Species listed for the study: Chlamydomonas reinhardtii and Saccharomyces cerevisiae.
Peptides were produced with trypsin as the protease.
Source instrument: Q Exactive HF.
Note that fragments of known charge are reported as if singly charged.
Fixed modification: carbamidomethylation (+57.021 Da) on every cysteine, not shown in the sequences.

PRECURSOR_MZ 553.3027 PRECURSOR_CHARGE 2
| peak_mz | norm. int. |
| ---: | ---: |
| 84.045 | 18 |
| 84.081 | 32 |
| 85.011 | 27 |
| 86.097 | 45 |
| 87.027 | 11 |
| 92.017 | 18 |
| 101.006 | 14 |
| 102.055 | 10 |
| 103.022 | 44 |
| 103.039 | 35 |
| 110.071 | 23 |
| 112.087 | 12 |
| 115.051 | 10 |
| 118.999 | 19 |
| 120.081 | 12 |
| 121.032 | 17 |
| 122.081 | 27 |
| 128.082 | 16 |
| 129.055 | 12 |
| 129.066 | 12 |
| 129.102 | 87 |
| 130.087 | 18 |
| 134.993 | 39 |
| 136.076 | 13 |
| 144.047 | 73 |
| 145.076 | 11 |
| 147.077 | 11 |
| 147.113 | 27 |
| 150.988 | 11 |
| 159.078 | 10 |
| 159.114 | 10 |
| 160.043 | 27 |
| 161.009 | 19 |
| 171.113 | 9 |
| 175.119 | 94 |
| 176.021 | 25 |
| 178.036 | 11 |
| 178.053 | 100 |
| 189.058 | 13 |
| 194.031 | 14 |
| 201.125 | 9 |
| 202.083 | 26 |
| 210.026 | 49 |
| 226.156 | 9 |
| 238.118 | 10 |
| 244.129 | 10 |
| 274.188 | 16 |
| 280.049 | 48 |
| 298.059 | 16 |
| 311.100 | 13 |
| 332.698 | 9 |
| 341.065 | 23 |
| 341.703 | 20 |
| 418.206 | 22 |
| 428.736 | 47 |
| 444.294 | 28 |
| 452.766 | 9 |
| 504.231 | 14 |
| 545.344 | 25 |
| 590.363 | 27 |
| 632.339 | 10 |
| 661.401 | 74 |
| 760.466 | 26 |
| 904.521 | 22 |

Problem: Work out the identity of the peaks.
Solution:
- immonium K-NH3, 84.081
- immonium L/I, 86.097
- immonium R-NH3, 112.087
- y1, 175.119
- b2, 202.083
- internal GSV, 244.129
- y9++, 452.766
- y5, 590.363
- y6, 661.401
- y7, 760.466
- y9, 904.521

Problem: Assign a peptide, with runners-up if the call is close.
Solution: SNGSVASLSKR (99%)

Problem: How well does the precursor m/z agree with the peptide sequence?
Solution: m/z calculated: 553.3016. Resulting error: +1.9 ppm.